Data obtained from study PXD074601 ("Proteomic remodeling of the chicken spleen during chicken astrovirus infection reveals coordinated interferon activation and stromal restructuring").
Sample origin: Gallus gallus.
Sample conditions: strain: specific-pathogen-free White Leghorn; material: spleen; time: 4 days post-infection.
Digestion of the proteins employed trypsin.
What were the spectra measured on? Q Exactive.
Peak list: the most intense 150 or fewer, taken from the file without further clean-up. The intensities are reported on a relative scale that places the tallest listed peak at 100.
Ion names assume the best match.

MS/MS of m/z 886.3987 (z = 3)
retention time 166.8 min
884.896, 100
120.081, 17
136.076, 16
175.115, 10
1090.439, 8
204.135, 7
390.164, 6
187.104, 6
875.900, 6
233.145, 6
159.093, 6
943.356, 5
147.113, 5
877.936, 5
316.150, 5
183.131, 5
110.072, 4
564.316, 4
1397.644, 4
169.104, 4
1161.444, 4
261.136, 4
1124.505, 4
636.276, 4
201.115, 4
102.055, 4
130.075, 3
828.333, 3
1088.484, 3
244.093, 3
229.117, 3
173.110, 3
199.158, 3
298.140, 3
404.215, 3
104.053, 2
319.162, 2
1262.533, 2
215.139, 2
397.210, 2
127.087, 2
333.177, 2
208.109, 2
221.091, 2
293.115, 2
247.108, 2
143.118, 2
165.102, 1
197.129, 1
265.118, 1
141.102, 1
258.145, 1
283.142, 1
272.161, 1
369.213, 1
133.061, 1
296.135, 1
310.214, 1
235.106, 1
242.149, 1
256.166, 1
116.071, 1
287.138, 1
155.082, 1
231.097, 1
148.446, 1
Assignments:
102.06	immonium E
120.08	immonium F
136.08	immonium Y
147.11	y_1
204.14	y_2
229.12	b_2
298.14	b_3-H2O
310.21	internal VLP
316.15	b_3
333.18	y_3
390.16	internal PYE
397.21	b_4-H2O
404.22	y_4
828.33	y_7
943.36	y_8
1090.44	y_9
1262.53	y_11
Peptide candidates:
1. LDSVESVLPYEYTAFDFC(+45.99)QAEGK - 90%
Modified residues: methylthio (MMTS) blocking on C18
Elemental formula: C119H173N25O40S2
Theoretical neutral mass: 2656.1713 Da
Intensity explained: 28%
Cleavages seen: 10 of 22
Stretches of unproven order: L1-D2, V4-Y12, T13-A14, F17-Q19